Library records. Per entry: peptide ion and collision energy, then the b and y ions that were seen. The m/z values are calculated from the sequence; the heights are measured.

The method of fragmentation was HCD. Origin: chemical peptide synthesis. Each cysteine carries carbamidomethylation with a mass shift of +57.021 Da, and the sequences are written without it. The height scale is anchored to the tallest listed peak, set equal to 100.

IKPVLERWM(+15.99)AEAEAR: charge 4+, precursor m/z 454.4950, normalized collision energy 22
175.119	4	y(1)
223.622	8	y(4)^2
242.186	14	b(2)
246.156	25	y(2)
276.199	4	b(5)^2
340.721	1	b(6)^2
341.543	4	b(8)^3
375.199	32	y(3)
390.555	39	b(9)^3
414.234	11	b(10)^3
418.771	2	b(7)^2
438.307	3	b(4)
446.236	100	y(4)
457.248	19	b(11)^3
490.219	1	y(8)^2
511.811	7	b(8)^2
525.265	40	y(13)^3
567.963	16	y(14)^3
575.278	20	y(5)
585.329	36	b(9)^2
620.847	54	b(10)^2
632.791	24	y(10)^2
646.315	7	y(6)
685.368	17	b(11)^2
689.333	16	y(11)^2
720.887	5	b(12)^2
738.867	2	y(12)^2

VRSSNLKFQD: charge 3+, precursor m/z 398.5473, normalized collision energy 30
134.045	57	y(1)
256.177	16	b(2)
262.103	6	y(2)
272.646	9	b(5)^2
343.209	10	b(3)
430.241	42	b(4)
466.769	31	b(8)^2
537.267	19	y(4)
544.284	100	b(5)
650.351	6	y(5)
657.368	51	b(6)
785.463	10	b(7)

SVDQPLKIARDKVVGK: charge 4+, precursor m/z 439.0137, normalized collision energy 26
147.113	2	y(1)
187.108	12	b(2)
204.134	2	y(2)
303.203	2	y(3)
441.954	12	y(12)^3
484.640	3	y(13)^3
493.311	2	y(9)^2
517.307	14	b(14)^3
522.982	100	y(14)^3
556.005	13	y(15)^3
557.359	3	y(10)^2
613.901	2	y(11)^2
662.427	49	y(12)^2

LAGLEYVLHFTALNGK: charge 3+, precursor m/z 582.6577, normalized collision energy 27
147.113	1	y(1)
185.128	23	b(2)
204.134	4	y(2)
242.150	10	b(3)
318.177	4	y(3)
355.234	2	b(4)
431.261	2	y(4)
444.240	3	y(8)^2
500.782	4	y(9)^2
502.298	2	y(5)
550.317	4	y(10)^2
603.346	4	y(6)
631.848	16	y(11)^2
696.370	28	y(12)^2
746.408	2	b(7)
750.414	8	y(7)
752.912	7	y(13)^2
781.422	100	y(14)^2
816.941	55	y(15)^2
887.473	13	y(8)
1000.557	9	y(9)
1099.626	3	y(10)
1244.667	3	b(11)
1262.689	2	y(11)
1315.704	1	b(12)

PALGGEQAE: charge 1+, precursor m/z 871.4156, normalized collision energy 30
148.060	6	y(1)
169.097	54	b(2)
219.098	7	y(2)
282.181	40	b(3)
339.203	30	b(4)
347.156	21	y(3)
396.224	20	b(5)
525.267	100	b(6)
533.220	7	y(5)
590.242	16	y(6)
653.325	83	b(7)
703.326	39	y(7)
724.362	65	b(8)
774.363	8	y(8)

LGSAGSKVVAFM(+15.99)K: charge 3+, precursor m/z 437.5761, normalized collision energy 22
147.113	1	y(1)
171.113	10	b(2)
258.145	2	b(3)
294.148	1	y(2)
306.165	1	y(5)^2
350.703	1	b(8)^2
441.217	2	y(3)
491.773	13	y(9)^2
512.254	9	y(4)
527.292	9	y(10)^2
570.808	45	y(11)^2
599.318	100	y(12)^2
601.330	3	b(7)
611.322	7	y(5)
700.399	4	b(8)
710.391	2	y(6)

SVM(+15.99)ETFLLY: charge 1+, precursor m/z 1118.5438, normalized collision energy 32
187.108	17	b(2)
295.165	20	y(2)
334.143	100	b(3)
463.186	57	b(4)
564.233	95	b(5)
711.302	32	b(6)
824.386	23	b(7)

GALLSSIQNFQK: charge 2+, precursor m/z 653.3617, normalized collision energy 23
147.113	10	y(1)
242.150	73	b(3)
275.171	7	y(2)
355.234	28	b(4)
422.240	7	y(3)
442.266	14	b(5)
476.248	2	y(8)^2
529.298	6	b(6)
532.790	16	y(9)^2
536.283	17	y(4)
589.332	11	y(10)^2
642.382	5	b(7)
664.341	27	y(5)
770.441	3	b(8)
777.425	17	y(6)
864.457	36	y(7)
884.484	1	b(9)
951.489	100	y(8)
1031.552	2	b(10)
1064.573	21	y(9)
1159.611	3	b(11)
1177.658	1	y(10)

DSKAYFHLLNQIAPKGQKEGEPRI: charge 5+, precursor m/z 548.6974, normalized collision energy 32
132.102	3	y(1)
193.132	4	y(3)^2
203.066	7	b(2)
288.203	4	y(2)
331.161	3	b(3)
381.216	2	y(10)^3
385.256	81	y(3)
397.205	6	b(10)^3
402.198	8	b(4)
413.567	33	y(11)^3
414.732	5	y(7)^2
425.198	37	b(7)^2
437.246	9	y(12)^3
439.891	3	b(11)^3
474.940	1	y(13)^3
481.740	14	b(8)^2
507.272	15	y(9)^2
514.298	4	y(4)
517.626	1	y(14)^3
538.282	15	b(9)^2
555.641	7	y(15)^3
565.262	5	b(5)
571.320	56	y(5)
576.314	1	b(15)^3
593.336	9	y(16)^3
595.304	31	b(10)^2
619.846	100	y(11)^2
655.365	45	y(12)^2
659.333	41	b(11)^2
676.716	4	y(18)^3
700.362	13	y(6)
711.907	13	y(13)^2
712.330	4	b(6)
715.875	3	b(12)^2
725.739	1	y(19)^3
775.936	3	y(14)^2
803.773	1	y(21)^3
828.457	4	y(7)
832.958	6	y(15)^2
849.389	4	b(7)
889.500	2	y(16)^2
956.516	1	y(8)
962.473	1	b(8)
1013.537	7	y(9)

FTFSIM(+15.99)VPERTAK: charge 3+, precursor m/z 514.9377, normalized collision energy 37
147.113	6	y(1)
218.150	2	y(2)
249.123	19	b(2)
319.198	1	y(3)
351.201	7	y(6)^2
400.735	2	y(7)^2
474.253	7	y(8)^2
475.299	7	y(4)
530.795	5	y(9)^2
574.311	10	y(10)^2
604.341	3	y(5)
647.845	3	y(11)^2
698.369	2	y(12)^2
701.394	100	y(6)
800.462	28	y(7)
947.498	17	y(8)
1060.582	3	y(9)
1147.614	4	y(10)

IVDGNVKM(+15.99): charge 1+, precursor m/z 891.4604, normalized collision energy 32
166.053	17	y(1)
213.160	19	b(2)
294.148	100	y(2)
328.187	10	b(3)
385.208	6	b(4)
393.217	24	y(3)
499.251	82	b(5)
507.260	5	y(4)
564.281	26	y(5)
598.320	65	b(6)
679.308	20	y(6)
726.414	9	b(7)
778.376	6	y(7)

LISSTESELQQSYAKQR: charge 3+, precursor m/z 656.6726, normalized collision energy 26
227.175	14	b(2)
314.207	2	b(3)
502.310	1	y(4)
669.344	4	y(11)^2
752.405	2	y(6)
784.389	6	y(13)^2
827.905	10	y(14)^2
871.421	100	y(15)^2
880.464	1	y(7)
927.963	5	y(16)^2
1008.522	2	y(8)

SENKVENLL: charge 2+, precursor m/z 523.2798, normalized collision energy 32
132.102	45	y(1)
217.082	37	b(2)
230.114	16	b(4)^2
245.186	19	y(2)
331.125	6	b(3)
344.169	4	b(6)^2
401.190	10	b(7)^2
457.733	4	b(8)^2
459.220	14	b(4)
488.271	2	y(4)
558.288	29	b(5)
687.331	33	b(6)
715.435	5	y(6)
801.374	100	b(7)
829.478	16	y(7)
914.458	18	b(8)

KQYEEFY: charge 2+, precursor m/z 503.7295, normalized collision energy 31
182.081	100	y(1)
257.161	11	b(2)
329.150	22	y(2)
549.267	9	b(4)
678.309	45	b(5)
825.378	28	b(6)